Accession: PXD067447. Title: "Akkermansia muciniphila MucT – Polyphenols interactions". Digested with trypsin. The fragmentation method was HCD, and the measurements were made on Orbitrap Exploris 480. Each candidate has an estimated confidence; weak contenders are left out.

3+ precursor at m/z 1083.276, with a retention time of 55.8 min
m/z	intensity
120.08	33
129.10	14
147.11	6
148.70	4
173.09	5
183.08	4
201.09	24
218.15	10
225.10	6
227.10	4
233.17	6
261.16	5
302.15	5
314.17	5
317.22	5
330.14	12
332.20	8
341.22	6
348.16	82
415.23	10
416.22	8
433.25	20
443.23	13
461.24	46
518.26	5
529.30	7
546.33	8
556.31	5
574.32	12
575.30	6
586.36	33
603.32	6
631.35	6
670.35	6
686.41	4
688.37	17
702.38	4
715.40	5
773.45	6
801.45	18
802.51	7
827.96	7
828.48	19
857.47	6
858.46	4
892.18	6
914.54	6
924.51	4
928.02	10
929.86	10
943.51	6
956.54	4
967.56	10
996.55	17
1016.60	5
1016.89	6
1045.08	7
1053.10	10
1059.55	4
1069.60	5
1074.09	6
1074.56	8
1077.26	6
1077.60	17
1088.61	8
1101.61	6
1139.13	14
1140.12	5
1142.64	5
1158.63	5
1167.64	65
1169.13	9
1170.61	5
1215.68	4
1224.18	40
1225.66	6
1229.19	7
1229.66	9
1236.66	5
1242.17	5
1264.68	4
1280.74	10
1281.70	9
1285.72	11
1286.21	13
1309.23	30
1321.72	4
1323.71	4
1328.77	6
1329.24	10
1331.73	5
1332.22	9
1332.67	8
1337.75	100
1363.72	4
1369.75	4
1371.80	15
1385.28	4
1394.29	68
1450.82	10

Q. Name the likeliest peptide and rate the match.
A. EAFILGGLIGTAIHSIGRASLNIDLEPTAVAK (prob. 99%)

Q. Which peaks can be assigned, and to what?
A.
120.08 → imm F
129.10 → y1-H2O
147.11 → y1
173.09 → a2
183.08 → b2-H2O
201.09 → b2
218.15 → y2
225.10 → internal HS
227.10 → internal EP
233.17 → internal FI-CO
261.16 → internal FI
317.22 → y3
330.14 → b3-H2O
332.20 → internal AFI
341.22 → internal LNI
348.16 → b3
433.25 → a4
443.23 → b4-H2O
461.24 → b4
546.33 → a5
556.31 → b5-H2O
574.32 → b5
586.36 → y6
631.35 → b6
670.35 → b7-H2O
688.37 → b7
715.40 → y7
773.45 → a8
801.45 → b8
827.96 → y16 2+
828.48 → y8
914.54 → b9
928.02 → y18 2+
943.51 → y9
967.56 → y29 3+
996.55 → y19 2+
1053.10 → y20 2+
1077.26 → p-H2O 3+
1077.60 → p-NH3 3+
1088.61 → y21 2+
1139.13 → y22 2+
1158.63 → y23-H2O 2+
1167.64 → y23 2+
1215.68 → y24-NH3 2+
1224.18 → y24 2+
1280.74 → y25 2+
1309.23 → y26 2+
1329.24 → y27-NH3 2+
1331.73 → b26 2+
1332.22 → b26 2+ isotope
1337.75 → y27 2+
1385.28 → y28-H2O 2+
1394.29 → y28 2+
1450.82 → y29 2+